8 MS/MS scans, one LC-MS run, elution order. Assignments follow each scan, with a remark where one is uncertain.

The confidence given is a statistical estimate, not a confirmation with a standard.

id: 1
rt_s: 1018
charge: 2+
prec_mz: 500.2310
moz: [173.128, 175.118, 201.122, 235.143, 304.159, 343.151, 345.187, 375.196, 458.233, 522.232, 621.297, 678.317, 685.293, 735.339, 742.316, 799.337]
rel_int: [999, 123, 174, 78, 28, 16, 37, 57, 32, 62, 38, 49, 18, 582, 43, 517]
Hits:
- SLGGYM[Oxidation]AER (prob. 99%)
Formula: C41H66N12O15S; Measured neutral mass: 998.447 Da; Stretches of unproven order: S1-L2
Marked peaks: a2 = 173.128; y7-CH4SO = 735.339; y7 = 799.337; b2 = 201.122; y1 = 175.118; y4 = 522.232; y3 = 375.196; y6-CH4SO = 678.317; y6 = 742.316; y5-CH4SO = 621.297; y4-CH4SO = 458.233; y2 = 304.159; y5 = 685.293; y5++ = 343.151

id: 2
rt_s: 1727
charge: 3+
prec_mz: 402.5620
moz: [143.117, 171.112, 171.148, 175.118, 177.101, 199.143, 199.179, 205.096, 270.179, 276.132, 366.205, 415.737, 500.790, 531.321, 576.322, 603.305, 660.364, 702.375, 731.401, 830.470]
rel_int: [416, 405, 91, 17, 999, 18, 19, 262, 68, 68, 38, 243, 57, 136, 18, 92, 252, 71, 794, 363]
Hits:
- VQFVKEIEGR isolated at M+1 (prob. 70%)
Measured neutral mass: 1204.664 Da (M+1 peak)
Marked peaks: b6 = 731.401; y7 = 830.470; y7++ = 415.737; y5 = 603.305; b6++ = 366.205; y1 = 175.118

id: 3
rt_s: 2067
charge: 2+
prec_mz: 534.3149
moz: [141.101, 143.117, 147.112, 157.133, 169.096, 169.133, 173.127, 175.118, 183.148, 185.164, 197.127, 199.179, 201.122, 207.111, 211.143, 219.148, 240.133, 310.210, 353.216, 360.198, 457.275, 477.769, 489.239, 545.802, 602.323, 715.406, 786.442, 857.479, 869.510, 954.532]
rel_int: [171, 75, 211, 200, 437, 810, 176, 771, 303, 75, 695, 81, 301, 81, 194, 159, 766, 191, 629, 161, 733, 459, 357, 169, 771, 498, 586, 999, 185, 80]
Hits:
- LPAALIQ[Deamidated]GQR (prob. 95%)
Formula: C47H82N14O14; Measured neutral mass: 1066.615 Da; Stretches of unproven order: G8-Q9
Marked peaks: y8 = 857.479; y5 = 602.323; y1 = 175.118; internal PAA = 240.133; b4 = 353.216; y7 = 786.442; y6 = 715.406; y9++ = 477.769; internal PA = 169.096; y4 = 489.239; a2 = 183.148; b2 = 211.143; internal PA-CO = 141.101; y3 = 360.198; y9 = 954.532

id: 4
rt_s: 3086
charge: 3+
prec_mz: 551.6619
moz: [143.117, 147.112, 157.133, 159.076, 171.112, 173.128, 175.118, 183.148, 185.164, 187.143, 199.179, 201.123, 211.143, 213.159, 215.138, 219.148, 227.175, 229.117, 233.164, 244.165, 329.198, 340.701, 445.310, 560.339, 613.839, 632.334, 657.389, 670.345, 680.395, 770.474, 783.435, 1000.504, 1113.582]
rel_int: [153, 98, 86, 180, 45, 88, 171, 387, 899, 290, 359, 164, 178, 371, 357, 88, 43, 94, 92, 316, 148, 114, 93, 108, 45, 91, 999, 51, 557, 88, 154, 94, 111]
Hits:
- TGAAQAVALVLPDLKGK isolated at M+1 (prob. 99%)
Formula: C74H130N20O22; Measured neutral mass: 1651.964 Da (M+1 peak); Stretches of unproven order: T1-G2, A3-A8, L14-G16
Marked peaks: y6 = 657.389; b2 = 159.076; b9 = 783.435; y6++ = 329.198; y5 = 560.339; y1 = 147.112; y4 = 445.310; y7 = 770.474; b8 = 670.345

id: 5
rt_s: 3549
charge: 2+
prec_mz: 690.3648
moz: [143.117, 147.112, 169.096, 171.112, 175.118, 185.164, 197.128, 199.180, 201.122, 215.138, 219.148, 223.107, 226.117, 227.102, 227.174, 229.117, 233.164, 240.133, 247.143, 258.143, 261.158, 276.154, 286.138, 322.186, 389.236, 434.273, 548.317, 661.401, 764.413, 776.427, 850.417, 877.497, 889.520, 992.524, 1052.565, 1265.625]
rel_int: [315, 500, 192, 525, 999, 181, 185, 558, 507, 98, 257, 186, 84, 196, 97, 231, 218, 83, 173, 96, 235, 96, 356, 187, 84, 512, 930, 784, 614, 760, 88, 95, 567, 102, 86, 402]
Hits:
- LGDTDLFVEIEK isolated at M+1 (prob. 99%)
Formula: C62H99N13O22; Measured neutral mass: 1378.715 Da (M+1 peak); Stretches of unproven order: F7-E9
Marked peaks: y6 = 764.413; b2 = 171.112; y1 = 147.112; y11 = 1265.625; b3 = 286.138; a2 = 143.117; y8 = 992.524; a3 = 258.143; y2 = 276.154; y7 = 877.497; y3 = 389.236

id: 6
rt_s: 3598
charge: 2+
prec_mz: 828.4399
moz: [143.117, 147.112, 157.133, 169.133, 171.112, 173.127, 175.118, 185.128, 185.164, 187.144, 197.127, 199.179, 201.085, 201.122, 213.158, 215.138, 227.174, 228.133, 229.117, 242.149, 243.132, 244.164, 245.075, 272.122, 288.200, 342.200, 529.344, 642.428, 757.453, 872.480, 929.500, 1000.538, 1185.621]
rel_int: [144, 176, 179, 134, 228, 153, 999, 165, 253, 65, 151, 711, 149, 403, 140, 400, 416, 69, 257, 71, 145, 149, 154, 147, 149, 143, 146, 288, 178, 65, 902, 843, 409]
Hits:
- LLDQGQAGDN[Deamidated]IGALLR isolated at M+1 (prob. 90%)
Formula: C70H119N21O25; Measured neutral mass: 1654.865 Da (M+1 peak); Stretches of unproven order: G5-Q6, G12-L14
Marked peaks: y1 = 175.118; y9 = 929.500; y10 = 1000.538; a2 = 199.179; b2 = 227.174; y12 = 1185.621; internal LD-CO = 201.122; y6 = 642.428; internal LD = 229.117; internal IG = 171.112; internal AL-CO = 157.133; y7 = 757.453; internal AL = 185.128; y2 = 288.200; y5 = 529.344; internal IG-CO = 143.117; b3 = 342.200; internal IGA = 242.149; y8 = 872.480

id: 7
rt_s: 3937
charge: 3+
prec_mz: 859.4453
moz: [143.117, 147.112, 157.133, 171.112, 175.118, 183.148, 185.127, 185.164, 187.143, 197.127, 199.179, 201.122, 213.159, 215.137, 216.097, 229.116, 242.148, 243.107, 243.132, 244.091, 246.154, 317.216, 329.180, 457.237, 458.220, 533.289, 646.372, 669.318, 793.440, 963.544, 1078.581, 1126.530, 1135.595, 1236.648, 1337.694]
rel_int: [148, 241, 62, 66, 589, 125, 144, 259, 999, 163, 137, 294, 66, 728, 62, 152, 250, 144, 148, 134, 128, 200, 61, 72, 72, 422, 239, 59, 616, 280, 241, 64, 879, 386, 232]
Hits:
- TLNQPDSQLQLTTGN[Deamidated]GLFLSEGLK isolated at M+1 (prob. 40%)
- TLNQPDSQLQ[Deamidated]LTTGN[Deamidated]GLFLSEGLK (prob. 25%)
- TLNQPDSQ[Deamidated]LQLTTGN[Deamidated]GLFLSEGLK (prob. 25%)
Measured neutral mass: 2575.314 Da (M+1 peak)
Marked peaks (best match): a2 = 187.143; y11 = 1135.595; b2 = 215.137; y7 = 793.440; y5 = 533.289; y12 = 1236.648; internal LS = 201.122; y9 = 963.544; internal QL = 242.148; y10 = 1078.581; y1 = 147.112; y6 = 646.372; y13 = 1337.694; y3 = 317.216; b2-H2O = 197.127; internal GL-CO = 143.117; internal NQ = 243.107; b4 = 457.237; internal GL = 171.112; internal SQ = 216.097; b3 = 329.180; b6 = 669.318

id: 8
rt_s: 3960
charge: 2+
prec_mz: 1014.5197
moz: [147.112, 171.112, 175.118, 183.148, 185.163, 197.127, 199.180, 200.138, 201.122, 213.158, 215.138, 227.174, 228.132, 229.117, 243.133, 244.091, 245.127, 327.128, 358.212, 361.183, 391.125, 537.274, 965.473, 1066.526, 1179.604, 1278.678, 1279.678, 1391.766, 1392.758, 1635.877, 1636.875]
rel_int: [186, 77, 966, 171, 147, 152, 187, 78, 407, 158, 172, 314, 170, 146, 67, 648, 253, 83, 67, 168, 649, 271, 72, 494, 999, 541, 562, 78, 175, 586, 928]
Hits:
- KDM[Oxidation]PFLVLTNNSIFTNR isolated at M+2 (prob. 98%)
Formula: C90H144N24O27S; Measured neutral mass: 2027.025 Da (M+2 peak); Stretches of unproven order: K1-M3, P4-F5, N10-I13, F14-N16
Marked peaks: y10 = 1179.604; y1 = 175.118; y14 isotope = 1636.875; y14 = 1635.877; y11 isotope = 1279.678; y11 = 1278.678; y9 = 1066.526; internal SI = 201.122; y4 = 537.274; internal PF = 245.127; y12 isotope = 1392.758; internal LT = 215.138; internal LV = 213.158; internal LT-H2O = 197.127; internal LV-CO = 185.163; y12 = 1391.766; y8 = 965.473; internal PFL = 358.212

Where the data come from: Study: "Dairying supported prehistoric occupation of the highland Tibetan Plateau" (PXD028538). Paleoproteomic study of ancient dental calculus from 40 individuals at archaeological sites across the interior Tibetan Plateau, spanning the late Neolithic to the Imperial period, to trace the onset of dairy consumption. Individuals were grouped by whether they came from arable or non-arable (high-altitude steppe) regions. Extraction blanks and ancient sheep bone positive controls were processed with each of five extraction batches. Recorded for this sample: extract: SP3 protein extraction, tryptic peptides. Protease for the digest: trypsin. Instrument = Q Exactive.